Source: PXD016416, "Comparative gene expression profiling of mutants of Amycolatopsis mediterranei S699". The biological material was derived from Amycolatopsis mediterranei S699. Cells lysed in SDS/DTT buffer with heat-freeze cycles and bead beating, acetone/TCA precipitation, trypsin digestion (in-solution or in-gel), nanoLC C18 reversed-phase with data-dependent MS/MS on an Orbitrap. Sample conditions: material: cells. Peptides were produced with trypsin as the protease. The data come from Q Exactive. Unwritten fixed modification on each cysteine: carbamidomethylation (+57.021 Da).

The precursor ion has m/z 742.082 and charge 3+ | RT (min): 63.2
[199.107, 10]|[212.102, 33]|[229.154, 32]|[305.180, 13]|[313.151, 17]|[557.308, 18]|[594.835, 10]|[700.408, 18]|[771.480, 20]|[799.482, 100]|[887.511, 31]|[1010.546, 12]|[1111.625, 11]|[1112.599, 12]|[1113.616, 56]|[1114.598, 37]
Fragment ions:
m/z 305.18: y3 +TGK
m/z 887.51: y9
m/z 1113.62: y11 +PE
m/z 557.31: y11++
m/z 700.41: b6
m/z 799.48: b7 +V
m/z 1111.63: b10 +PNT
m/z 771.48: a7
m/z 199.11: int(TP)
m/z 212.10: int(PN)
m/z 313.15: int(PNT)
Candidate: FTRPVVVPNTPEGALVEITGK, 0.90
Elemental formula: C101H166N26O30; Explained intensity: 76%; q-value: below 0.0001; Protein match: MaoC-like dehydratase (RAM_03010, A0A9R0NR42); Position in protein: 93-113; Taxon: Amycolatopsis mediterranei; Neutral mass: 2223.224 Da